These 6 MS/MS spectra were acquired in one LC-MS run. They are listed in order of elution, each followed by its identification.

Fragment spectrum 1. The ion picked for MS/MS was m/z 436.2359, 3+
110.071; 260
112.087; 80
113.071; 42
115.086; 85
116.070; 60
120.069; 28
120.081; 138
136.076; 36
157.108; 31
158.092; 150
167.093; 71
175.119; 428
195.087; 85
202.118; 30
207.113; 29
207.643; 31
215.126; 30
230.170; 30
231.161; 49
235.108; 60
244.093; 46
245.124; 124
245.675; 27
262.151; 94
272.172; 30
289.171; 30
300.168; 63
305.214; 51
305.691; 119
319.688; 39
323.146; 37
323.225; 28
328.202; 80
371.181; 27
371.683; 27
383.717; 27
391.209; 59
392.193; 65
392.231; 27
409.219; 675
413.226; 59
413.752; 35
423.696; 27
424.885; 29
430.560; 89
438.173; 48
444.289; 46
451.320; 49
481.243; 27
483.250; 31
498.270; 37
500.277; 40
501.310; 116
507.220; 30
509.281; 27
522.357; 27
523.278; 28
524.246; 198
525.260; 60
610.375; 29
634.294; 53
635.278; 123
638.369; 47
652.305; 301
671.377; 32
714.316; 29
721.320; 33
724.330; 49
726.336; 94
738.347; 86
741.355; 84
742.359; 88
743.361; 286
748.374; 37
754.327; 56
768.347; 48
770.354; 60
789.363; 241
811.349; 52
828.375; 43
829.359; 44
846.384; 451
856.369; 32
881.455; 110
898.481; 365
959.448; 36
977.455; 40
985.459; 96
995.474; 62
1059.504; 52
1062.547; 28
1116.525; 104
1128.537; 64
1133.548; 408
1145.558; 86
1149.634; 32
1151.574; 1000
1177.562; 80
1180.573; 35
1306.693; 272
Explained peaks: y1 at 175.119, y2 at 262.151, y3 at 409.219, y4 at 524.246, y5 at 652.305, y6 at 789.363, y7 at 846.384, y7^2 at 423.696, b1^2 at 231.161, b3^2 at 328.202, b4^2 at 392.231, b5 at 898.481, b6^2 at 523.278, y1-H2O at 157.108, y1-NH3 at 158.092, y2-NH3 at 245.124, y3-H2O at 391.209, y3-NH3 at 392.193, y4-NH3 at 507.220, y5-H2O at 634.294, y5-NH3 at 635.278, y7-H2O at 828.375, y7-NH3 at 829.359, b2-NH3 at 501.310, b3-NH3 at 638.369, b3-NH3^2 at 319.688, b4-NH3^2 at 383.717, b5-NH3 at 881.455, precursor-NH3^3 at 430.560, precursor at 1306.693, internal GH-CO at 167.093, internal GH at 195.087, internal FS-CO at 207.113, internal FS at 235.108, internal QD at 244.093, internal GHQ at 323.146, internal GHQD at 438.173, immonium H at 110.071, immonium R-NH3 at 112.087, immonium F at 120.081, cleaved tag at 305.214
Shortlist:
1) (tmtpro)-RGHQDFSR | firm, 99%
Modified residues: a TMTpro tag on the N-terminus
Molecular formula: C49[13C]7H88N18[15N]2O16
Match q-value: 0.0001
Source protein: Cytoskeleton-associated protein 4 (Ckap4, Q8BMK4)
Residues whose order the peaks leave open: none

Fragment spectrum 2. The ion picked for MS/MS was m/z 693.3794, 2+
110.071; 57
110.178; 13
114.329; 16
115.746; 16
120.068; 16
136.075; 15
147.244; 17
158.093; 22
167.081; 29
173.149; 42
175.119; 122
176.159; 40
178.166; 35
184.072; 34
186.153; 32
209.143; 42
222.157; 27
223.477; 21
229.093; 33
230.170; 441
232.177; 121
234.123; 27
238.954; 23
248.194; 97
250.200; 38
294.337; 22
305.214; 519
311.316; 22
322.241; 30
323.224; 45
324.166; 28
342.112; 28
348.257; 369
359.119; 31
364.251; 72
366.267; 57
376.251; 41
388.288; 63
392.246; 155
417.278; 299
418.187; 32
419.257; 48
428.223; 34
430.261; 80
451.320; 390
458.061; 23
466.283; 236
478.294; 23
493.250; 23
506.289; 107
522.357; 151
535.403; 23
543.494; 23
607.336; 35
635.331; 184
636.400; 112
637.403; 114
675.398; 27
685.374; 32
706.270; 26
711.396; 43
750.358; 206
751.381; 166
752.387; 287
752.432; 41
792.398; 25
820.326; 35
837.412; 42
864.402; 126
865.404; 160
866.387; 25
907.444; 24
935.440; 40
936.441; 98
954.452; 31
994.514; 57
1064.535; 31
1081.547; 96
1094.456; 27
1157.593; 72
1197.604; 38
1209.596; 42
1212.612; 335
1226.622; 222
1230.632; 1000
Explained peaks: y1 at 451.320, y2 at 522.357, y3 at 636.400, y6 at 994.514, b1 at 392.246, b2 at 506.289, b3 at 635.331, b4 at 750.358, b5 at 864.402, b6 at 935.440, a1 at 364.251, a2 at 478.294, a3 at 607.336, a6 at 907.444, internal NED at 359.119, cleaved tag at 305.214
Shortlist:
1) (tmtpro)-SNEDNAK(tmtpro) | firm, 99%
Modified residues: a TMTpro tag on the N-terminus and a TMTpro tag on K7
Molecular formula: C45[13C]14H98N12[15N]4O21
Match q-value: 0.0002
Source protein: DnaJ homolog subfamily C member 21 (Dnajc21, E9Q8D0)
Residues whose order the peaks leave open: none

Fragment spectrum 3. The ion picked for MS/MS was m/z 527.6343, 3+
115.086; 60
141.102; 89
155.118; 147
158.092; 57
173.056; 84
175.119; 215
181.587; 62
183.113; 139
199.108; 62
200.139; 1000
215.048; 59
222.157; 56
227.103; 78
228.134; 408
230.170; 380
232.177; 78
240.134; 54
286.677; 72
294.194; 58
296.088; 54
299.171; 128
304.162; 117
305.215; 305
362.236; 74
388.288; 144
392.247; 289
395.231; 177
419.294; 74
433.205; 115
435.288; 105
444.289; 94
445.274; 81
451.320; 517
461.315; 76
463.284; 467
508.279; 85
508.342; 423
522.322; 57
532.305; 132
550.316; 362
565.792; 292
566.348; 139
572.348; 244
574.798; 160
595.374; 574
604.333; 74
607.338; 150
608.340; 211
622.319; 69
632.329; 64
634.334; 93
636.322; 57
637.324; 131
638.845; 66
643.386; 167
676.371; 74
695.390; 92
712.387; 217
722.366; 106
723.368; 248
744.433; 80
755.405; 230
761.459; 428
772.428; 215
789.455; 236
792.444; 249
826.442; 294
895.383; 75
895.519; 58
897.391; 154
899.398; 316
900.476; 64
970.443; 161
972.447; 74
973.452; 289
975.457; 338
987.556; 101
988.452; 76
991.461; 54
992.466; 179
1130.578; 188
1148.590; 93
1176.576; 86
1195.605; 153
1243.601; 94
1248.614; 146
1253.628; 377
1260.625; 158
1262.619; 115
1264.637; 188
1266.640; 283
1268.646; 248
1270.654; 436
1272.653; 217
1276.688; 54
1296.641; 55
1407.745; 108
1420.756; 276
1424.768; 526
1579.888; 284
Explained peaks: y1 at 451.320, y2 at 566.348, y3 at 695.390, y4 at 792.444, b1 at 461.315, b4 at 789.455, b4^2 at 395.231, b6^2 at 508.279, b7 at 1130.578, b7^2 at 565.792, b2-NH3 at 572.348, b2-NH3^2 at 286.677, b3-NH3 at 643.386, b4-NH3 at 772.428, a4 at 761.459, cleaved tag at 305.215
Shortlist:
1) (tmtpro)-RQAEPEDK(tmtpro) | firm, 99%
Modified residues: a TMTpro tag on the N-terminus and a TMTpro tag on K8
Molecular formula: C55[13C]14H115N15[15N]4O22
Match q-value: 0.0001
Source protein: FAT atypical cadherin 1 (Fat1, A0A1L1SQU7)
Residues whose order the peaks leave open: Q2-E4

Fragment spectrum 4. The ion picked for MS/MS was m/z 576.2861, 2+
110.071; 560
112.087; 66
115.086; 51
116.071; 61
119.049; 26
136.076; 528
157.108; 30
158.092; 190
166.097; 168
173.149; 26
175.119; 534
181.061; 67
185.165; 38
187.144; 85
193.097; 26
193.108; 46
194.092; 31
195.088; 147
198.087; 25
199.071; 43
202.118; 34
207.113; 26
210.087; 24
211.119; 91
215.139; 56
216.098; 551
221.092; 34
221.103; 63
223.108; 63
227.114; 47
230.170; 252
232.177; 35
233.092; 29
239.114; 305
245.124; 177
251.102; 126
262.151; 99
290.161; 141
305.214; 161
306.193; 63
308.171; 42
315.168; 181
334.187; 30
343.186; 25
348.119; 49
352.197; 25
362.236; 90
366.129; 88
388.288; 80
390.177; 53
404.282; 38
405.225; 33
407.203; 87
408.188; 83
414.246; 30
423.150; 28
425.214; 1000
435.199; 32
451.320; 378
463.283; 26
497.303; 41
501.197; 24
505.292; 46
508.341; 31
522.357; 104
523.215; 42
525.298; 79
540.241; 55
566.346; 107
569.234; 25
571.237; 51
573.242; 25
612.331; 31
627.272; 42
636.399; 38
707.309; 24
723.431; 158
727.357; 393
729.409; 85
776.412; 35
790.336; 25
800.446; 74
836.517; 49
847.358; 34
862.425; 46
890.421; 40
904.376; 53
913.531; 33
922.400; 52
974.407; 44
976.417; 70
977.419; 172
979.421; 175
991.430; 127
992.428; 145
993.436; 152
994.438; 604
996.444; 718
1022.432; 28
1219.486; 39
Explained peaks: y1 at 175.119, y2 at 262.151, y3 at 425.214, y4 at 540.241, y5 at 627.272, y6 at 790.336, b1 at 362.236, b2 at 525.298, b3 at 612.331, b4 at 727.357, b5 at 890.421, y1-H2O at 157.108, y1-NH3 at 158.092, y2-NH3 at 245.124, y3-H2O at 407.203, y3-NH3 at 408.188, y4-NH3 at 523.215, a2 at 497.303, a5 at 862.425, internal YSD-H2O at 348.119, internal YSD at 366.129, immonium R-NH3 at 112.087, immonium Y at 136.076, cleaved tag at 305.214
Shortlist:
1) (tmtpro)-GYSDYSR | firm, 99%
Modified residues: a TMTpro tag on the N-terminus
Molecular formula: C44[13C]7H75N11[15N]2O17
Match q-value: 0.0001
Residues whose order the peaks leave open: none

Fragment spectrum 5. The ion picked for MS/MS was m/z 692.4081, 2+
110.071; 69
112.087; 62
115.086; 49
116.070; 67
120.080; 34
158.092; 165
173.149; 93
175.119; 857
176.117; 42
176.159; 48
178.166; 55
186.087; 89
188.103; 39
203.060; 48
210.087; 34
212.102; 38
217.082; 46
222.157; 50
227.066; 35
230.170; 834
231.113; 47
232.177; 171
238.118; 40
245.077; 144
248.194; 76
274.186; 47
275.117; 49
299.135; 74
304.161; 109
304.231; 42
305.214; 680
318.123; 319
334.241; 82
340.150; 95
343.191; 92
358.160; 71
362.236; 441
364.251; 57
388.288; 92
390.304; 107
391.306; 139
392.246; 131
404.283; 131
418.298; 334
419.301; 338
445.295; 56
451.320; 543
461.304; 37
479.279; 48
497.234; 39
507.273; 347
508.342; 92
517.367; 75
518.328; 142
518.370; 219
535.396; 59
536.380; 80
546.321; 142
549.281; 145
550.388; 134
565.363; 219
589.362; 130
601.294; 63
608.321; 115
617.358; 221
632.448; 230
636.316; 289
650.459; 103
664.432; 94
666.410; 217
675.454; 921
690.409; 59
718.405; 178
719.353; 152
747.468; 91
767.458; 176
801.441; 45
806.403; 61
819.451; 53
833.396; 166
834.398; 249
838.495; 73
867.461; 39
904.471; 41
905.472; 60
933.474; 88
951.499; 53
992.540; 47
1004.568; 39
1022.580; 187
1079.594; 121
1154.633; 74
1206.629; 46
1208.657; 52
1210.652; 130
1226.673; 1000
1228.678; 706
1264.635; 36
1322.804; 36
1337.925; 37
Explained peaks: y1 at 451.320, y2 at 508.342, y3 at 565.363, y4 at 666.410, y5 at 767.458, y6 at 838.495, y8 at 1022.580, b1 at 362.236, b3 at 546.321, b4 at 617.358, b5 at 718.405, b6 at 819.451, y8-H2O at 1004.568, b6-H2O at 801.441, a1 at 334.241, a3 at 518.328, a4 at 589.362, a5 at 690.409, cleaved tag at 305.214
Shortlist:
1) (tmtpro)-GPSATTGGK(tmtpro) | firm, 99%
Modified residues: a TMTpro tag on the N-terminus and a TMTpro tag on K9
Molecular formula: C47[13C]14H104N12[15N]4O19
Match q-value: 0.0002
Source protein: Protein scribble homolog (Scrib, Q80U72)
Residues whose order the peaks leave open: P2-S3

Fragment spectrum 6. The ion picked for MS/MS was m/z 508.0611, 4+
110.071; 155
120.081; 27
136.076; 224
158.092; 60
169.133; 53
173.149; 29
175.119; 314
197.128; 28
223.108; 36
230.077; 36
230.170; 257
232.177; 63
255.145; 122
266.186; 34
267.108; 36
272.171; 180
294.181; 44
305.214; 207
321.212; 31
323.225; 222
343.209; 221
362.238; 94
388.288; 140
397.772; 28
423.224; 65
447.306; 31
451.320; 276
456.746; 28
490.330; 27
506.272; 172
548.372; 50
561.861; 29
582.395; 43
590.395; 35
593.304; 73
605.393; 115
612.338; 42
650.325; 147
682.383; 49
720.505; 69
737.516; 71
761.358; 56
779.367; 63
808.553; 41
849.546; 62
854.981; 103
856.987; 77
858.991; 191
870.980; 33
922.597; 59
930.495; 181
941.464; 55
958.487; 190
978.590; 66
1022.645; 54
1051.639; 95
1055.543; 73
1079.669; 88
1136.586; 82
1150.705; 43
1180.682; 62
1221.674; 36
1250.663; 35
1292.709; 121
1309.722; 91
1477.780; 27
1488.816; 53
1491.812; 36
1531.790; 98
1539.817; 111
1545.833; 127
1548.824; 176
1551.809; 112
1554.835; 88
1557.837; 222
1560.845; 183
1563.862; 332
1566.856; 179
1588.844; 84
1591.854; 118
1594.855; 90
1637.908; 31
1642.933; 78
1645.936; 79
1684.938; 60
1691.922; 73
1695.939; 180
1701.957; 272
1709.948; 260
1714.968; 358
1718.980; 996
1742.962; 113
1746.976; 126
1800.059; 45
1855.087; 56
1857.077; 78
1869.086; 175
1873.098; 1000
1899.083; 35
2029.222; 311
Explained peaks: y1 at 175.119, y3 at 720.505, y4 at 849.546, y5 at 978.590, y7 at 1221.674, y8 at 1292.709, b1 at 737.516, b2 at 808.553, b3 at 922.597, b4 at 1051.639, b5 at 1180.682, b6 at 1309.722, y1-NH3 at 158.092, y2-NH3 at 590.395, precursor at 2029.222, cleaved tag at 305.214
Shortlist:
1) (tmtpro)-K(tmtpro)ANEEELK(tmtpro)R | good, 90%
Modified residues: a TMTpro tag on the N-terminus, a TMTpro tag on K1 and a TMTpro tag on K8
Molecular formula: C70[13C]21H156N18[15N]6O26
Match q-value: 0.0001
Source protein: 26S proteasome non-ATPase regulatory subunit 6 (Psmd6, Q99JI4)
Residues whose order the peaks leave open: L7-K8
Further peaks fit a co-eluting peptide: (tmtpro)-NDISSHPPVEGSYAPR [z=4] - y2 at 272.171, y3 at 343.209, y4 at 506.272, y5 at 593.304, y6 at 650.325, y7 at 779.367, b6 at 958.487, b7 at 1055.543

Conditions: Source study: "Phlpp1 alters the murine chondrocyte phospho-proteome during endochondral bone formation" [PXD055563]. The material is from Mus musculus. Sample details: material: chondrocytes; extract: total protein (unenriched); fraction: 07. The peptides result from digestion with trypsin. Run on Orbitrap Fusion Lumos.